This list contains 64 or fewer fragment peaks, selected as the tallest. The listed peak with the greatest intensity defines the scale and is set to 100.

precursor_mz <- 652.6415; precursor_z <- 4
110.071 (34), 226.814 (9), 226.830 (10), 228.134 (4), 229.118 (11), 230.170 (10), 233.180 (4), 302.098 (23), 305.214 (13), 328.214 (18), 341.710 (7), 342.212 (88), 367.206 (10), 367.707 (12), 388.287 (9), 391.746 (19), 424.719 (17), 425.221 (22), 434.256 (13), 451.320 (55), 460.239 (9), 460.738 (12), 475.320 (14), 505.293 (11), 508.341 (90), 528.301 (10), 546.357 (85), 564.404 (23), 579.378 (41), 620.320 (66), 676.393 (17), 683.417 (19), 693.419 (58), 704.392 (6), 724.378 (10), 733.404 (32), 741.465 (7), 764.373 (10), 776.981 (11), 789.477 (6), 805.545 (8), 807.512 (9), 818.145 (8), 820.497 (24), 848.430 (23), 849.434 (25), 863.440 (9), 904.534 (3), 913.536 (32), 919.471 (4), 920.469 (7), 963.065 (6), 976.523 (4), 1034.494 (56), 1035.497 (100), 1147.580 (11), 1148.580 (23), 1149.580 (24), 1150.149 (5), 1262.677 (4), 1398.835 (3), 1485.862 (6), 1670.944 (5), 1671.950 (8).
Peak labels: {"451.32": "y1", "564.40": "y2", "805.55": "y4", "741.47": "y7^2", "776.98": "y8^2", "820.50": "y9^2", "913.54": "y10^2", "963.07": "y11^2", "475.32": "b2", "546.36": "b3", "683.42": "b4", "342.21": "b4^2", "391.75": "b5^2", "528.30": "b7^2", "904.53": "y10-H2O^2", "110.07": "imm. H", "305.21": "whole tag"}
Potential peptides:
- [TMTpro]-VAAHVWSADEK[TMTpro]LQLK[TMTpro] (prob. 0.99)
Chemical formula: C101[13C]21H198N24[15N]6O31; Calculated mass: 2606.5366 Da; Precursor error: +0.1 ppm; Intensity explained: 34%; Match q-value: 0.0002; Order not shown by the fragments: V1-A2, D9-K11, L12-Q13
Probable co-eluting peptide: [TMTpro]-EADIDADLINAGK[TMTpro] (3+), giving b2 505.29, y2 508.34, y3 579.38, b3 620.32, y4 693.42, b4 733.40, b5 848.43, b6 919.47, b7 1034.49, b8 1147.58

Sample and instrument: Enzyme: trypsin. Instrument: Orbitrap Fusion Lumos.